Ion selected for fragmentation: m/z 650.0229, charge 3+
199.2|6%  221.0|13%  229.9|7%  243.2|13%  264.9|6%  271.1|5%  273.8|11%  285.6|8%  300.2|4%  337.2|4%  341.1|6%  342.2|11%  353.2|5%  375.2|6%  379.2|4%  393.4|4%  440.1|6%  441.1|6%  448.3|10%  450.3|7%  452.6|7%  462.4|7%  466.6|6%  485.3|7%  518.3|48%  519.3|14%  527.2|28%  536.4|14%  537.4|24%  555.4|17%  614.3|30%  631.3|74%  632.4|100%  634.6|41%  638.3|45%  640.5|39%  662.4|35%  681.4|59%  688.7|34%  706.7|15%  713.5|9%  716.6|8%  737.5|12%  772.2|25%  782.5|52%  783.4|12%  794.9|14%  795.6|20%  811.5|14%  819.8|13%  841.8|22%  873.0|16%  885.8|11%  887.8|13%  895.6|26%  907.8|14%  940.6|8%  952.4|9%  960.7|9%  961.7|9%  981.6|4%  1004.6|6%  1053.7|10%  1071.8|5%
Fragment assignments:
243.2 b2
342.2 b3
448.3 y7++
518.3 y4
519.3 y4 13C
537.4 b5-H2O
555.4 b5
614.3 a6
634.6 b12++
681.4 y5
737.5 b7-H2O
782.5 y6
783.4 y6 13C
887.8 b16++
895.6 y7
940.6 b9
1053.7 b10
Rank 1: (+42.01)-EAVNVSLANLLTYPFVR
Conf.: fairly confident
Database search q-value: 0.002 | Measured neutral mass: 1947.047 Da

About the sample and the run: Species of origin: Arabidopsis thaliana. Enzyme used for proteolysis: trypsin. Instrument | LTQ Orbitrap Velos. Low-resolution MS/MS; allow 0.5 m/z on fragment masses.